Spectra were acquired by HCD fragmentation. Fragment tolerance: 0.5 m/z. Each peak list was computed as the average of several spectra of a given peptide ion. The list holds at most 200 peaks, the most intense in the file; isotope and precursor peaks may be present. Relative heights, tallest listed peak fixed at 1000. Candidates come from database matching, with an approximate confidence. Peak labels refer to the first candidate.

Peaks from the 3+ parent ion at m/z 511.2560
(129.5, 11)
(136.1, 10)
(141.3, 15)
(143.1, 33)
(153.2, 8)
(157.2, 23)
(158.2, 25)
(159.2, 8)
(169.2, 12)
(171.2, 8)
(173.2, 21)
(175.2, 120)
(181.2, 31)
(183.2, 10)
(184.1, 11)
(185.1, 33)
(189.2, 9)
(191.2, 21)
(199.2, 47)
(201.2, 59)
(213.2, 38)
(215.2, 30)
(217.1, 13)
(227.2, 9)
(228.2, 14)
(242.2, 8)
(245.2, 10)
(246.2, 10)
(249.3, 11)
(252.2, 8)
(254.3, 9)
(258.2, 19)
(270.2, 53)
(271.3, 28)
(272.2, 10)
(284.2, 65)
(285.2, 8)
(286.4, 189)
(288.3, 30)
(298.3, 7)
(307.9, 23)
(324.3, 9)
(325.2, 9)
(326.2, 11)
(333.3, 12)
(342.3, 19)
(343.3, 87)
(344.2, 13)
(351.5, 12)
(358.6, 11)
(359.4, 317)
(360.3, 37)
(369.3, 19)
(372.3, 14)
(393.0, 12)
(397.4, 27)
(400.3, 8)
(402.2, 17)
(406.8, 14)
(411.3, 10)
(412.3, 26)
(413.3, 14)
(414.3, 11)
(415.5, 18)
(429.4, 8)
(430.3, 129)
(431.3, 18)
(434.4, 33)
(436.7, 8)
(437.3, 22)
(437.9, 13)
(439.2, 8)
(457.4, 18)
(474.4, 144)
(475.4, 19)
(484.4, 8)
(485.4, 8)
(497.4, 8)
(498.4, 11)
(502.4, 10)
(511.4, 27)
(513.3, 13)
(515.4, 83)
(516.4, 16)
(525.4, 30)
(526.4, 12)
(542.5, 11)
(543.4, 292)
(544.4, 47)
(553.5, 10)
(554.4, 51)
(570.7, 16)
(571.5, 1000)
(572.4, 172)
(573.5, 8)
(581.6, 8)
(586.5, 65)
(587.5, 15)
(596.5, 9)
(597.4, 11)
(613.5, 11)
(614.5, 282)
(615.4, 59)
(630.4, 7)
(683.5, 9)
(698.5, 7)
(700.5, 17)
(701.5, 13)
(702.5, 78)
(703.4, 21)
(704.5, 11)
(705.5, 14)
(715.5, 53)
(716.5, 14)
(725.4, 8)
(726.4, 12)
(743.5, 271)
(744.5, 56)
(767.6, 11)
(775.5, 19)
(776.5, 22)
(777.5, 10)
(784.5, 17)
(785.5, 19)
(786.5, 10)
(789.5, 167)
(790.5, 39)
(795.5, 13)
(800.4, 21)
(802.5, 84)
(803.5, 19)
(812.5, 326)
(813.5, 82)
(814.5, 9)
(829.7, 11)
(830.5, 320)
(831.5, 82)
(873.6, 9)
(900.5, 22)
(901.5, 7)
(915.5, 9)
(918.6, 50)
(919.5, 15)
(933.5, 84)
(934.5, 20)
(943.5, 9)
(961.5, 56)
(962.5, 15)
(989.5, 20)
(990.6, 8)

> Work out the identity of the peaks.
  157.2 y1-H2O
  158.2 y1-NH3
  175.2 y1
  286.4 y5(2+)
  288.3 y2
  307.9 b6(2+)
  343.3 b3
  359.4 y3
  360.3 y3 M+1
  412.3 b4-H2O
  430.3 b4
  431.3 b4 M+1
  474.4 y4
  475.4 y4 M+1
  515.4 a5
  525.4 b5-H2O
  526.4 b5-H2O M+1
  543.4 b5
  544.4 b5 M+1
  554.4 y5-NH3
  571.5 y5
  572.4 y5 M+1
  614.5 b6
  615.4 b6 M+1
  702.5 y6
  703.4 y6 M+1
  743.5 b7
  744.5 b7 M+1
  789.5 y7
  790.5 y7 M+1
  802.5 a8
  812.5 b8-H2O
  813.5 b8-H2O M+1
  830.5 b8
  831.5 b8 M+1
  900.5 y8-H2O
  901.5 y8-H2O M+1
  918.6 y8
  919.5 y8 M+1
  933.5 a9
  961.5 b9
  962.5 b9 M+1

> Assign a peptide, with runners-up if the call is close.
RADSIAESMPDALR, probability 99%

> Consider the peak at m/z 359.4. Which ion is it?
m/z 359.4: y3, the last 3 residues (ALR), charge 1+.

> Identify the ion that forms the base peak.
m/z 571.5 represents y5, namely the last 5 residues (PDALR), charge 1+.

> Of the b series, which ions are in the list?
b3, b4, b5, b6, b7, b8 and b9.

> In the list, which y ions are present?
y1, y2, y3, y4, y5, y6, y7 and y8.